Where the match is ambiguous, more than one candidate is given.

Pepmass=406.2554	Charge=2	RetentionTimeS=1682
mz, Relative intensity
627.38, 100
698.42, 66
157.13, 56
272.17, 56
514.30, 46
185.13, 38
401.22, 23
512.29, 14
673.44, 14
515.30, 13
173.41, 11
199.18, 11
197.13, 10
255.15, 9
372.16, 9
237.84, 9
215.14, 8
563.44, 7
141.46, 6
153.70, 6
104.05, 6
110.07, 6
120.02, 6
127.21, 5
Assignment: LALLEPR, 99%
Modifications: none; Molecular formula: C37H66N10O10; Theoretical neutral mass: 810.4963 Da; Precursor mass error: -0.1 ppm; Peptide ends: one end was not made by the enzyme; Residues the ladder does not order: P6-R7
Peaks accounted for: 272.17 [y2], 401.22 [y3], 514.30 [y4], 627.38 [y5], 698.42 [y6], 185.13 [b2], 255.15 [y2-NH3], 157.13 [a2]

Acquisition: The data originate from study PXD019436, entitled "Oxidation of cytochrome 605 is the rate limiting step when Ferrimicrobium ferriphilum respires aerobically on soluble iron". Biological source: Ferrimicrobium acidiphilum DSM 19497. Recorded for this sample: strain: DSM 19497; material: cells. The proteins underwent trypsin digestion. Spectra were acquired by HCD fragmentation; the instrument was Orbitrap Fusion.